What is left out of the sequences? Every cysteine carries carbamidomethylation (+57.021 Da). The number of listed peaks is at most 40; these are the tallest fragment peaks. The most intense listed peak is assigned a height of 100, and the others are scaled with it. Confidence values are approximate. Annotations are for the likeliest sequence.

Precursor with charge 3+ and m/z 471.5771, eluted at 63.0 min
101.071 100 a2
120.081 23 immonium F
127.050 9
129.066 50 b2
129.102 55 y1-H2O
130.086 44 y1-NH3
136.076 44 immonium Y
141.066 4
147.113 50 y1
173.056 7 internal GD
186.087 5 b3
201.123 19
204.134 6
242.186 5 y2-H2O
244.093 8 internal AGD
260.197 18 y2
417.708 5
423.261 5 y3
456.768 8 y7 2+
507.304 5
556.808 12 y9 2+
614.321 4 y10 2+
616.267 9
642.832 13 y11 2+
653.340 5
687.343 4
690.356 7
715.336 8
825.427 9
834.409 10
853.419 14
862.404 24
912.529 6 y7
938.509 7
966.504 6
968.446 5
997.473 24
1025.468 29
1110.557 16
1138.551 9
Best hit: GAGDAESRVFYLK (99%)
Molecular formula: C63H97N17O20
Calculated monoisotopic mass: 1411.7096 Da
Error: -0.1 ppm
Matched intensity: 66%
Bond coverage: 7 of 12
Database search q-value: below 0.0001
Source protein: 14-3-3 protein sigma (Sfn, O70456)
Order taken from the database: G1-A2, A5-E6, S7-F10

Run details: Sample source (organism): Mus musculus. Sample conditions: fraction: SAX fraction pH 11. Proteins were cut into peptides with trypsin. Fragmented using HCD.